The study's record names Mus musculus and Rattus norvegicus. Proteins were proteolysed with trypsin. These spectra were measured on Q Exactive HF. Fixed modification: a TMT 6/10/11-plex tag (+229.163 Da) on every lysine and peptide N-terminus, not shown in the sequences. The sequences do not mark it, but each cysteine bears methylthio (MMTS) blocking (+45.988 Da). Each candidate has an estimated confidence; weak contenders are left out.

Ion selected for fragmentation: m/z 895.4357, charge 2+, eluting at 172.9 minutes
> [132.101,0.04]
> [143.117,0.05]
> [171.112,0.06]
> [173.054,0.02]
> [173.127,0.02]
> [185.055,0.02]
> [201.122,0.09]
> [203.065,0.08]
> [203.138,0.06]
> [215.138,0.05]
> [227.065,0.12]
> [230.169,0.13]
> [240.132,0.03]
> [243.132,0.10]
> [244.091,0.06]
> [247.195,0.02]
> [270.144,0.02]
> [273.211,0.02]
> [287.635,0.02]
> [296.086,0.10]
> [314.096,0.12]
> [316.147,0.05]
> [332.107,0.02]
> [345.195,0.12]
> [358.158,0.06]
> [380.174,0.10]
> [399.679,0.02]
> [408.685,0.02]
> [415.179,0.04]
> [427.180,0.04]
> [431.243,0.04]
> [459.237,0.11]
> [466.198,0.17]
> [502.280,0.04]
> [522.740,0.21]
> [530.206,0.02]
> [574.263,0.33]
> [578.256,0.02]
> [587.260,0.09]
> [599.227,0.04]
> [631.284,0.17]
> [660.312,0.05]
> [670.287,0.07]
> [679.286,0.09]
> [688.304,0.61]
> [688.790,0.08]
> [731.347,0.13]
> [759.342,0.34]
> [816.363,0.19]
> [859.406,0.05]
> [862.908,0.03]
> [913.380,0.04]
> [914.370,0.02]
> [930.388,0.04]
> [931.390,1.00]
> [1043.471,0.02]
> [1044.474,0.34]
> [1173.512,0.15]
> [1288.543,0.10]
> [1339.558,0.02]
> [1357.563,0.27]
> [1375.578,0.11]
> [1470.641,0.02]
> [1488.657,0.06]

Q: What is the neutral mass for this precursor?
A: In daltons, 1788.857, from (m/z − 1.00728) × 2.

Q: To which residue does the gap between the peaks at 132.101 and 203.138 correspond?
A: The gap amounts to 71.037; the matching residue is alanine (A) at residue mass 71.037.

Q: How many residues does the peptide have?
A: Residues: 16.

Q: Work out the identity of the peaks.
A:
| m/z | ion |
|---|---|
| 132.10 | y1 +L |
| 203.14 | y2 +A |
| 345.20 | b1 +D |
| 459.24 | b2 +N |
| 574.26 | b3 +D |
| 631.28 | b4 +G |
| 688.30 | b5 +G |
| 759.34 | b6 +A |
| 816.36 | b7 +G |
| 931.39 | b8 +D |
| 1044.47 | b9 +L |
| 1173.51 | b10 +E |
| 1288.54 | b11 +D |
| 1375.58 | b12 +S |
| 1488.66 | b13 +L |
| 913.38 | b8-18 |
| 914.37 | b8-17 |
| 1357.56 | b12-18 |
| 1470.64 | b13-18 |
| 431.24 | a2 |
| 660.31 | a5 |
| 731.35 | a6 |
| 143.12 | int VA-28 |
| 171.11 | int VA |
| 173.05 | int DG |
| 173.13 | int SL-28 |
| 185.06 | int DS-18 |
| 201.12 | int SL |
| 203.07 | int DS |
| 215.14 | int LE-28 |
| 243.13 | int LE |
| 244.09 | int AGD |
| 314.10 | int EDS-18 |
| 316.15 | int DSL |
| 332.11 | int EDS |
| 358.16 | int DLE |
| 415.18 | int GDLE |
| 230.17 | intact tag |

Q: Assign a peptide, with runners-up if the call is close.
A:
1) DNDGGAGDLEDSLVAL | 99%

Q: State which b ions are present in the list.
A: b1, b2, b3, b4, b5, b6, b7, b8, b9, b10, b11, b12 and b13.

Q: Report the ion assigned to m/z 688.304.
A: You are looking at b5 at m/z 688.304, which corresponds to the first 5 residues (DNDGG), charge 1+.